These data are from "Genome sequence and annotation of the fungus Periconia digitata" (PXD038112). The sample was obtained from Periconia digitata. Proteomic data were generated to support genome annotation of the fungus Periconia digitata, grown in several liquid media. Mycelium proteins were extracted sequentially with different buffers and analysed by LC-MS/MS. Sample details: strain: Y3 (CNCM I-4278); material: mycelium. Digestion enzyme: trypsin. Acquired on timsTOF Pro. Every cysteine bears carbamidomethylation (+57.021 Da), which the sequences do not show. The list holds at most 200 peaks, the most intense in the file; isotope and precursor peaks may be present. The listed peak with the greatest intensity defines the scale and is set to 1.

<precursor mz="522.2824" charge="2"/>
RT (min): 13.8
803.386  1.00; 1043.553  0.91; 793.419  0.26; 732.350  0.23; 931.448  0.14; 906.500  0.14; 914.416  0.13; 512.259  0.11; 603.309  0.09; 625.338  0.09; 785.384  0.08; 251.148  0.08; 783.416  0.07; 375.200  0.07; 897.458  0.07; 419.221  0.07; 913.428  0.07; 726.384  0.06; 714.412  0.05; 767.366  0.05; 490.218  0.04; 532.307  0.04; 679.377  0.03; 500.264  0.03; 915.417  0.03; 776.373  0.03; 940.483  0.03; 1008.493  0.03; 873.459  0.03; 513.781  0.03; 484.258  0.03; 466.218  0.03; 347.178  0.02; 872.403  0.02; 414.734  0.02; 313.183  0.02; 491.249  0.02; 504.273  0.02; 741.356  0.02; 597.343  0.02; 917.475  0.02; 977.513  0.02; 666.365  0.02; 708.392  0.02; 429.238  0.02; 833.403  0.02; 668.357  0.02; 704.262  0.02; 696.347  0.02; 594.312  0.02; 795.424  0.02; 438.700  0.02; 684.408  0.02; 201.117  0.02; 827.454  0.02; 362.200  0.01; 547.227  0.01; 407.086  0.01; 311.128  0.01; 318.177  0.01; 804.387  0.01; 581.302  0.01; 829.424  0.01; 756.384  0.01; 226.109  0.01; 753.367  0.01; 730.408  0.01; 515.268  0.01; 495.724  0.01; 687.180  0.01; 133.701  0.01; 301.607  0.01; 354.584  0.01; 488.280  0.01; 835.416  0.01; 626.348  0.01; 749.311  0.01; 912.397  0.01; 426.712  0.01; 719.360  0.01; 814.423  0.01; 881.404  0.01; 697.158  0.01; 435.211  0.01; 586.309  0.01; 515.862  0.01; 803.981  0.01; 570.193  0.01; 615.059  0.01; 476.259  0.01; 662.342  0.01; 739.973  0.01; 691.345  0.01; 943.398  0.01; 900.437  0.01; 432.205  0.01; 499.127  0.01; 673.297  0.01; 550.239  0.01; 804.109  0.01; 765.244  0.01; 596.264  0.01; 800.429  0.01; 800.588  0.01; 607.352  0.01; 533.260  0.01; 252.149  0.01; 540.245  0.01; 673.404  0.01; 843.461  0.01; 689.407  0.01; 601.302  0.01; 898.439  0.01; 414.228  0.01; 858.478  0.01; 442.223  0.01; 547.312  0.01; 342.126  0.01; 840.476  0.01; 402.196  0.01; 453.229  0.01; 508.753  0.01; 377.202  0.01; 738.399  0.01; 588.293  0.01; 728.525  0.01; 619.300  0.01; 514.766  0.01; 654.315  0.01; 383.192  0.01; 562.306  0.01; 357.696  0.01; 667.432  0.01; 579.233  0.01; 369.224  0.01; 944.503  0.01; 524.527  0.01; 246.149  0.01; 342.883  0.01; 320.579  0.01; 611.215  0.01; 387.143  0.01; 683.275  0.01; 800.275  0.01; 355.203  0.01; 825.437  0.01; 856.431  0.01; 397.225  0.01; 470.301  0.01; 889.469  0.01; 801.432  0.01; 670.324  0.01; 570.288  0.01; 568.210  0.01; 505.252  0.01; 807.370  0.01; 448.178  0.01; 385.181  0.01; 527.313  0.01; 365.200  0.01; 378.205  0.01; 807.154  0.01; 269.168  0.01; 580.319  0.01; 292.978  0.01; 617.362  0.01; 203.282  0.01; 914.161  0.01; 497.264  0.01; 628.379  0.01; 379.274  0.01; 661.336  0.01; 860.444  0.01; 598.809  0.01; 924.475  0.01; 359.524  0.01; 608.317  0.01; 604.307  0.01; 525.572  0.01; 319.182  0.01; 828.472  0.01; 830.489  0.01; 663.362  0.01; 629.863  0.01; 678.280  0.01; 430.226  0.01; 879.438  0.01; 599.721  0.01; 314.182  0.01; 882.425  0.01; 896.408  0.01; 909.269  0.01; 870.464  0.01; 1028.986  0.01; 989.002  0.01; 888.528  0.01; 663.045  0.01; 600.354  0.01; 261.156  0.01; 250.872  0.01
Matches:
  HLNFITGNK	firm
Modified residues: none
Theoretical neutral mass: 1042.5560 Da
Mass error: -5.5 ppm
Bonds covered: 8 of 8
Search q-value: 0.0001
Protein: Inosine triphosphate pyrophosphatase (PDIGIT_LOCUS6378, A0A9W4UC77)
Residues: 11-19
Fragment matches:
- y2, 261.156
- y3, 318.177
- y4, 419.221
- y5, 532.307
- y6, 679.377
- y7, 793.419
- y8, 906.500
- b2, 251.148
- b4, 512.259
- b5, 625.338
- b6, 726.384
- b7, 783.416
- b8, 897.458
- y4-NH3, 402.196
- y6-NH3, 662.342
- y8-NH3, 889.469
- b3-H2O, 347.178
- b5-NH3, 608.317
- b6-H2O, 708.392
- b8-H2O, 879.438
- prec-NH3++, 513.781
- prec, 1043.553
- b2 isotope, 252.149
- y3 isotope, 319.182
Looks chimeric with: IQAELDEAR/2 at m/z 522.76, with b3 313.183, y3 375.200, y5 603.309, y6 732.350, y7 803.386, y8 931.448